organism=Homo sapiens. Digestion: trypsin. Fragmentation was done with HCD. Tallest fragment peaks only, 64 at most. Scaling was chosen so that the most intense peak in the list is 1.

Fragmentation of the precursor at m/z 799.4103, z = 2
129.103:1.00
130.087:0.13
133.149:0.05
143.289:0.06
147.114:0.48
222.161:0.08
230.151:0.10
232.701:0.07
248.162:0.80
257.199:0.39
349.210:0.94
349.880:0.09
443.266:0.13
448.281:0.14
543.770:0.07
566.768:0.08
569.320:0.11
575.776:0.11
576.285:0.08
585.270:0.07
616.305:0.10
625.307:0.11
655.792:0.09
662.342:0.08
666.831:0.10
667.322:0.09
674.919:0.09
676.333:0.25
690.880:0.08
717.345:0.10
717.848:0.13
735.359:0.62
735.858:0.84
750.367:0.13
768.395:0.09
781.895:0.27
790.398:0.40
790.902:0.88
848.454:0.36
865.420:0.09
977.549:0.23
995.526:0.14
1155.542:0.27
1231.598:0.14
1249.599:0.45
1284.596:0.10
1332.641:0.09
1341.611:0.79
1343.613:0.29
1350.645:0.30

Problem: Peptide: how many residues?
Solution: The peptide is 16 residues long.

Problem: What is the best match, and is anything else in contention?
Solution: KKGEC[Carbamidomethyl]FGGGGATVTTK
Estimated confidence: confident, 99%

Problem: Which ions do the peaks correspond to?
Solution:
- 147.114: y1
- 248.162: y2
- 349.210: y3
- 448.281: y4
- 848.454: y10
- 995.526: y11
- 1155.542: y12
- 1284.596: y13
- 1341.611: y14
- 735.359: y15++
- 257.199: b2
- 443.266: b4
- 750.367: b6
- 575.776: b12++
- 1249.599: b13
- 625.307: b13++
- 1350.645: b14
- 129.103: y1-H2O
- 130.087: y1-NH3
- 230.151: y2-H2O
- 566.768: b12-H2O++
- 1231.598: b13-H2O
- 616.305: b13-H2O++
- 1332.641: b14-H2O
- 666.831: b14-H2O++
- 667.322: b14-NH3++
- 717.345: b15-H2O++
- 717.848: b15-NH3++
- 790.398: prec-H2O++
- 790.902: prec-NH3++
- 735.858: y15++ 13C

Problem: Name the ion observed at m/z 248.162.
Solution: m/z 248.162 corresponds to y2, i.e. the last 2 residues (TK), charge 1+.

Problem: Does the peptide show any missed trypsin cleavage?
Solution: 2 found, after K1 and K2.

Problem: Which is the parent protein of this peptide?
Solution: ATP-dependent DNA helicase Q4 (RECQL4, O94761), residues 385 to 400.